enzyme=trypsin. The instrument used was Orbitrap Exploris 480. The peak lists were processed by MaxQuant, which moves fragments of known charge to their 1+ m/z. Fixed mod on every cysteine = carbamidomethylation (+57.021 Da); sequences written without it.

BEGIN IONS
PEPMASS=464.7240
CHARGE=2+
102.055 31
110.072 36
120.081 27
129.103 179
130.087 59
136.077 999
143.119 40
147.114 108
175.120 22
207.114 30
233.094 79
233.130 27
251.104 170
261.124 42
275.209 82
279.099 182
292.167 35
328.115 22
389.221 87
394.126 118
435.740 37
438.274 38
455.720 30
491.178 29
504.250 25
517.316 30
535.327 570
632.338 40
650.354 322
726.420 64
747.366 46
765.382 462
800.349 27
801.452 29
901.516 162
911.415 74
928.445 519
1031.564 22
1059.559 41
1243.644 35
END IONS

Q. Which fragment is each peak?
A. 147.114 y1, 275.209 y2, 438.274 y3, 535.327 y4, 650.354 y5, 765.382 y6, 279.099 b2, 394.126 b3, 491.178 b4, 129.103 y1-18, 130.087 y1-17, 517.316 y4-18, 632.338 y5-18, 747.366 y6-18, 251.104 a2, 455.720 p-18^2+, 928.445 p, 233.130 int PY-28, 261.124 int PY, 292.167 int YK, 328.115 int DDP, 389.221 int PYK, 504.250 int DPYK, 136.077 immonium Y

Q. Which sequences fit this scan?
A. YDDPYKK, very high

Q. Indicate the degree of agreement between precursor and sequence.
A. Against the calculated m/z of 464.7242, the error is -0.4 ppm.

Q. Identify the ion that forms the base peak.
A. That's immonium Y at m/z 136.077, in other words the immonium ion of tyrosine.